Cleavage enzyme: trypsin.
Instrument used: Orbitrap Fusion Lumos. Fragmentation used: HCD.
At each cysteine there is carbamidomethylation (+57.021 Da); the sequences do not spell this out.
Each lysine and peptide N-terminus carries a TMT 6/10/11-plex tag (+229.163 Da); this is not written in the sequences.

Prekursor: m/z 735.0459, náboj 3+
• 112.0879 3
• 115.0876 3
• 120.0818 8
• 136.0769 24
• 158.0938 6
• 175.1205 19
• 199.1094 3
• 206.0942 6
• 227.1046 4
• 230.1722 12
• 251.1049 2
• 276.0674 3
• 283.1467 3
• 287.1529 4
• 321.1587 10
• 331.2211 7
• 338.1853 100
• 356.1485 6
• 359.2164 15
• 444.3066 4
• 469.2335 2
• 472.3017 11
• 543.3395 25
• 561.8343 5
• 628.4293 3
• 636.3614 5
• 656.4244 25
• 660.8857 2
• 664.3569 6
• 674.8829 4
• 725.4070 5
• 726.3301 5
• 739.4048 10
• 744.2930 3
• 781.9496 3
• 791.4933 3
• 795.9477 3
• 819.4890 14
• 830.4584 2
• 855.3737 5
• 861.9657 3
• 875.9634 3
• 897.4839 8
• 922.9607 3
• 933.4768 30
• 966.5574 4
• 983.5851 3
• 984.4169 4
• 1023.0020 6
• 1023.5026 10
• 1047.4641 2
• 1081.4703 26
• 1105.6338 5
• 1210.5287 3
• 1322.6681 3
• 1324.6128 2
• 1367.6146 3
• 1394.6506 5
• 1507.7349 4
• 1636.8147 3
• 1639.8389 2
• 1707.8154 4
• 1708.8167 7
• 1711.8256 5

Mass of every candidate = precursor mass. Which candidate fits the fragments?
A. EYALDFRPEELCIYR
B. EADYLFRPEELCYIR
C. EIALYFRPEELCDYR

C: EIALYFRPEELCDYR. Ion matches (b and y): 5 for A, 3 for B and 19 for C.

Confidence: 99%
Annotation:
- 112.0879: imm(R-NH3)
- 120.0818: imm(F)
- 136.0769: imm(Y)
- 158.0938: y1-NH3
- 175.1205: y1
- 199.1094: internal PE-CO
- 227.1046: internal PE
- 230.1722: intact tag
- 276.0674: internal CD
- 321.1587: y2-NH3
- 331.2211: a1
- 338.1853: y2
- 356.1485: internal PEE
- 359.2164: b1
- 444.3066: a2
- 469.2335: internal PEEL
- 472.3017: b2
- 543.3395: b3
- 561.8343: b7++
- 628.4293: a4
- 656.4244: b4
- 674.8829: b9++
- 726.3301: y5
- 739.4048: b10++
- 744.2930: internal PEELCD
- 791.4933: a5
- 795.9477: b11++
- 819.4890: b5
- 855.3737: y6
- 875.9634: b12++
- 922.9607: y14++
- 933.4768: b13++
- 966.5574: b6
- 984.4169: y7
- 1081.4703: y8
- 1105.6338: b7-NH3
- 1367.6146: y10-NH3